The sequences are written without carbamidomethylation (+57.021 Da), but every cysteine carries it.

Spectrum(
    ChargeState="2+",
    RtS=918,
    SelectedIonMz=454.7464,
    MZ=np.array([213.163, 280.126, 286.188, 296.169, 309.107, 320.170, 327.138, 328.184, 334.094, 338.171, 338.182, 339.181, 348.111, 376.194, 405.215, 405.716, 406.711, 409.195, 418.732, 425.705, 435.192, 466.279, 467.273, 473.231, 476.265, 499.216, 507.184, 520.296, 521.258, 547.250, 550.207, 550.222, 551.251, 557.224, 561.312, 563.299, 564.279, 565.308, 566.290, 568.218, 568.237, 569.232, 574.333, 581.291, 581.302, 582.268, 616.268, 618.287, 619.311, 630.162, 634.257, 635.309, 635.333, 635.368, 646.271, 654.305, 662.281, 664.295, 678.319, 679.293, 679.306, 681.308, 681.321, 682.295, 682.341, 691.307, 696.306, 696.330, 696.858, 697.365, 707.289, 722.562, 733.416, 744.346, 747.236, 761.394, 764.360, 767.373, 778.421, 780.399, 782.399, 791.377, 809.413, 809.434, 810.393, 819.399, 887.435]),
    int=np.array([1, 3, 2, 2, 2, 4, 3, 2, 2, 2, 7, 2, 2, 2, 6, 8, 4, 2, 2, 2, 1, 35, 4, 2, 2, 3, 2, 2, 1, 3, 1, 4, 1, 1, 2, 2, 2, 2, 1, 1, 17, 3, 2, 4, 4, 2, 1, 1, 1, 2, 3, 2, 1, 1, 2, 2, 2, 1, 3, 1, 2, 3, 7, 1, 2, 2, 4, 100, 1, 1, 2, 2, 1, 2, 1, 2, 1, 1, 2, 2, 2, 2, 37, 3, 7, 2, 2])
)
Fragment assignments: 466.279 [y3] | 581.302 [y4] | 696.330 [y5] | 809.413 [y6] | 405.215 [y6^2] | 213.163 [b2] | 328.184 [b3] | 286.188 [y2-NH3] | 563.299 [y4-H2O] | 564.279 [y4-NH3] | 678.319 [y5-H2O] | 679.306 [y5-NH3] | 320.170 [int. YR] | 550.222 [int. DDYR]
Best match: VIDDYRK (prob. 0.90)
Modifications: none
Molecular formula: C40H65N11O13
Error: +2.1 ppm
Cleavages seen: 4 of 6
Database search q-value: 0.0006
Species: Candidatus Lokiarchaeum
Residues the ladder does not order: Y5-K7

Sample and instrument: Sampled organism(s): Candidatus Lokiarchaeum ossiferum. The sample: material: formaldehyde-crosslinked cell lysate; treatment: anti-Lokiactin antibody pull-down; extract: immunoprecipitation, on-bead digest. The proteins had been digested by trypsin. Data were collected on timsTOF HT.